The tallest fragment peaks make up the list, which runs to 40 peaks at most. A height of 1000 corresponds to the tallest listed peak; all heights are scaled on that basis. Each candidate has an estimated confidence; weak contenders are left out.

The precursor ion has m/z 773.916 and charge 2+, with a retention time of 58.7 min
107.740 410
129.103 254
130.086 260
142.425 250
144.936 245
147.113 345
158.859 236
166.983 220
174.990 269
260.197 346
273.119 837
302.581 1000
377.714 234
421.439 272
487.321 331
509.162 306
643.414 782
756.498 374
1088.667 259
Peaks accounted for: {"147.113": "y1+", "260.197": "y2+", "487.321": "y4+", "643.414": "y6+", "756.498": "y7+", "273.119": "b3+", "129.103": "y1-H2O+", "130.086": "y1-NH3+"}
Top candidate: TGNFDQQLGVNIIK
ID confidence: probable, 90%
Molecular formula: C68H111N19O22
Share of listed intensity explained: 49%
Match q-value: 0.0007
Protein match: Heat shock protein 60 (ASPBRDRAFT_47855, A0A1L9U6L5)
Species: Aspergillus brasiliensis
Observed mass: 1545.817 Da
Residues whose order the peaks leave open: T1-N3, F4-Q7, G9-V10, N11-I12

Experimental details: Sample species: Aspergillus brasiliensis CBS 101740. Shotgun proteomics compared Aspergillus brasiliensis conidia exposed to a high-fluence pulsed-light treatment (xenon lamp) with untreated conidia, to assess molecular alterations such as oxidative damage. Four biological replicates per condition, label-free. Conditions of this sample: strain: CBS 101740; material: conidia; treatment: untreated control; dose: 0 J/cm2. Digestion: trypsin. Data were collected on Q Exactive HF.